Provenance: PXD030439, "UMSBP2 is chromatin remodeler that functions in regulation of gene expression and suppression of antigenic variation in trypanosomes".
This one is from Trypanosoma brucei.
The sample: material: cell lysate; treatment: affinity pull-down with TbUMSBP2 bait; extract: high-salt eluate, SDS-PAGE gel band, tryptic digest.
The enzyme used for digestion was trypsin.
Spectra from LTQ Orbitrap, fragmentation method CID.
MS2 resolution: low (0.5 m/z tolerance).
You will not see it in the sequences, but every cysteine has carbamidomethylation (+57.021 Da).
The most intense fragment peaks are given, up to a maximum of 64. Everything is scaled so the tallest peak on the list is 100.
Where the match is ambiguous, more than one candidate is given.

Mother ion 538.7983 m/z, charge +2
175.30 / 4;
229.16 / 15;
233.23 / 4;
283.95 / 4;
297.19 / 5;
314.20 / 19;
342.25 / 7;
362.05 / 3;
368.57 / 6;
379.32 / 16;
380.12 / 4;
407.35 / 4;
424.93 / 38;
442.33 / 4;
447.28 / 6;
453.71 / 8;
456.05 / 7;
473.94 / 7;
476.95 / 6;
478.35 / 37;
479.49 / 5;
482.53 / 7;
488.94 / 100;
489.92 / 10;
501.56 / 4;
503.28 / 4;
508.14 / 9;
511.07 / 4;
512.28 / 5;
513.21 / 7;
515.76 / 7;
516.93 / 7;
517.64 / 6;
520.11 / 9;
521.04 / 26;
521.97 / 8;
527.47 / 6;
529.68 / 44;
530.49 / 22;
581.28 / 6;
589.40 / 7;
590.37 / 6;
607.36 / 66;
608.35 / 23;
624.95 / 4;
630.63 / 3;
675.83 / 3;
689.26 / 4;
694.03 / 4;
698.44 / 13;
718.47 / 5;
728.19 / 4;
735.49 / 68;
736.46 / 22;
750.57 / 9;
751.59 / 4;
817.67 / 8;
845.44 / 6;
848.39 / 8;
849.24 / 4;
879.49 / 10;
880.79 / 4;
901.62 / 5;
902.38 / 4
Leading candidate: GGNLKEVFGR
Estimated confidence: 99%
Mods: none
Monoisotopic mass: 1075.5774 Da
Matched intensity: 51%
Cleavages seen: 7 of 9
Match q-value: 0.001
Order not fixed by the main ion series: G1-N3
Matched peaks:
175.30  y1
379.32  y3
478.35  y4
607.36  y5
735.49  y6
424.93  y7²⁺
229.16  b3
342.25  b4
698.44  b7
845.44  b8
589.40  y5-H2O
718.47  y6-NH3
581.28  b6-H2O
314.20  a4
442.33  a5
529.68  precursor-H2O²⁺
380.12  y3 13C
479.49  y4 13C
608.35  y5 13C
736.46  y6 13C